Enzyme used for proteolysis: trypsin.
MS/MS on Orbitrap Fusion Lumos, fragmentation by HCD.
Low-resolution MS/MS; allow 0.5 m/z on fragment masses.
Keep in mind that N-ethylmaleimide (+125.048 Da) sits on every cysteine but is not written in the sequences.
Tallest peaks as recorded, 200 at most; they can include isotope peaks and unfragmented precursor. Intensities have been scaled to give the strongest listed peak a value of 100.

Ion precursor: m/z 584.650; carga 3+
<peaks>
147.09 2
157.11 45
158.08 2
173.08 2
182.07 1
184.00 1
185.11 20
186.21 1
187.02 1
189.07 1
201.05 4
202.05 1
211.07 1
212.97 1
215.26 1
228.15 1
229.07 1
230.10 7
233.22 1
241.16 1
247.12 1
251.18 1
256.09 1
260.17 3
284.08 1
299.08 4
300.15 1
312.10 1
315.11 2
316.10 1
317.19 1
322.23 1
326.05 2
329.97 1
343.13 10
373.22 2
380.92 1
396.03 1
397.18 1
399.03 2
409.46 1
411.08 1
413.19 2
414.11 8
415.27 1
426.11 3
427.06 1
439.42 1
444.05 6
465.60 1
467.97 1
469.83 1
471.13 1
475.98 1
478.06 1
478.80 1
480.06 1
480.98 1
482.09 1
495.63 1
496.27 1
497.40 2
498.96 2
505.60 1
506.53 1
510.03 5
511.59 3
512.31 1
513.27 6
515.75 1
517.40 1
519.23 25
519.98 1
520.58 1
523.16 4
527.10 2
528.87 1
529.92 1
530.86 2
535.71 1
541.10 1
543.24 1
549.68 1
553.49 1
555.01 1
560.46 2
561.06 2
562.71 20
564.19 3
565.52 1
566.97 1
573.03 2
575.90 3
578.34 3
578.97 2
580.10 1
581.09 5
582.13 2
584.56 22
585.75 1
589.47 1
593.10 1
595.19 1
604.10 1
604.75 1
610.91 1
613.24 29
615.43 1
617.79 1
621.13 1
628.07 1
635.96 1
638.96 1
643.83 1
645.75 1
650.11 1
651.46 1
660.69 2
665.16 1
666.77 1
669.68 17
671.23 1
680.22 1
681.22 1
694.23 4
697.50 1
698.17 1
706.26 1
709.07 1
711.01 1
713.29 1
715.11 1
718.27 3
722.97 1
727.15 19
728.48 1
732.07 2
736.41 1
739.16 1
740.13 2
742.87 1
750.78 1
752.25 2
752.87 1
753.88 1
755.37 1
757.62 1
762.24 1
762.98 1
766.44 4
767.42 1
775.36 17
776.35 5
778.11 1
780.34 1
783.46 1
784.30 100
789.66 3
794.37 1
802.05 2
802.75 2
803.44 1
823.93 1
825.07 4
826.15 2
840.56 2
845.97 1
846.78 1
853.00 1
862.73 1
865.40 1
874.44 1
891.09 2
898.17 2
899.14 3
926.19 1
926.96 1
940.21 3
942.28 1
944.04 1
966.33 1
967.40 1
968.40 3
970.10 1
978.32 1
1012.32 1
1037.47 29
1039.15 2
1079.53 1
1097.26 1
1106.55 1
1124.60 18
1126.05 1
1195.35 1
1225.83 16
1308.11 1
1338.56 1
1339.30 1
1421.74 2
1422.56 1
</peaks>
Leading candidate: AINDLTSPDMLAHLLK
ID confidence: confident
Alternatives: none close
Chemical formula: C77H130N20O24S | Monoisotopic mass: 1750.9288 Da | Intensity explained: 60% | Termini: one end was not made by the enzyme | Order taken from the database: A1-I2, P8-D9, A12-H13, L15-K16
Peak labels: {"260.17": "y2", "373.22": "y3", "581.09": "y5", "694.23": "y6", "413.19": "y7^2+", "1037.47": "y9", "519.23": "y9^2+", "1124.60": "y10", "562.71": "y10^2+", "1225.83": "y11", "613.24": "y11^2+", "669.68": "y12^2+", "727.15": "y13^2+", "784.30": "y14^2+", "185.11": "b2", "299.08": "b3", "414.11": "b4", "527.10": "b5", "564.19": "y5-NH3", "718.27": "y13-H2O^2+", "775.36": "y14-H2O^2+", "157.11": "a2", "415.27": "b4 iso1", "582.13": "y5 iso1"}